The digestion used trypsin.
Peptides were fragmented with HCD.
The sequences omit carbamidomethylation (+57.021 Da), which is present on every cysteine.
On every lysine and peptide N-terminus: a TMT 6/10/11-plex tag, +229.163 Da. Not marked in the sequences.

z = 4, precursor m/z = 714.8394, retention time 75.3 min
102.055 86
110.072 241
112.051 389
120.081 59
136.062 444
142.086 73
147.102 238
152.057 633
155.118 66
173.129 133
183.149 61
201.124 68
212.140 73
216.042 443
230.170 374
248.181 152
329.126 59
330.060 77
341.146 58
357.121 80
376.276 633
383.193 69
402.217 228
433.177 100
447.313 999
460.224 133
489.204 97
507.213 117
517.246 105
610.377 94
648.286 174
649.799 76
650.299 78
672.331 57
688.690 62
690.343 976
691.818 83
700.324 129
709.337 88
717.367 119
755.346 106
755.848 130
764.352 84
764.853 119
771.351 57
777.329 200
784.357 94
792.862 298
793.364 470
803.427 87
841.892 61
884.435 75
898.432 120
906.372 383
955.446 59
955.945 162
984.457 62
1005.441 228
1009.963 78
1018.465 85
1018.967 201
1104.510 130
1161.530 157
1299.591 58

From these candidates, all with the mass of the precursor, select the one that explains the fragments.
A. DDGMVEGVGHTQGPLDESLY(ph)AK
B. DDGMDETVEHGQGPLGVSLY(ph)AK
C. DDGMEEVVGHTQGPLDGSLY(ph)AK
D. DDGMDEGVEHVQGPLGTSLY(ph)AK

DDGMEEVVGHTQGPLDGSLY(ph)AK, option C.

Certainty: 90%
Assignments:
* 376.276 = y1
* 447.313 = y2
* 690.343 = y3
* 803.427 = y4
* 402.217 = y4(2+)
* 460.224 = b2
* 517.246 = b3
* 648.286 = b4
* 777.329 = b5
* 906.372 = b6
* 1005.441 = b7
* 1104.510 = b8
* 1161.530 = b9
* 649.799 = b10(2+)
* 700.324 = b11(2+)
* 764.352 = b12(2+)
* 792.862 = b13(2+)
* 955.446 = b16(2+)
* 672.331 = y3-H2O
* 755.346 = b12-H2O(2+)
* 1018.465 = b18-H2O(2+)
* 1018.967 = b18-NH3(2+)
* 173.129 = internal SL-CO
* 201.124 = internal SL
* 329.126 = internal LY(ph)-CO
* 357.121 = internal LY(ph)
* 383.193 = internal GPLD
* 489.204 = internal MEEV
* 102.055 = imm(E)
* 110.072 = imm(H)
* 216.042 = imm(Y(ph))
* 230.170 = tag ion
* 650.299 = b10(2+) iso1
* 755.848 = b12-H2O(2+) iso1
* 764.853 = b12(2+) iso1
* 793.364 = b13(2+) iso1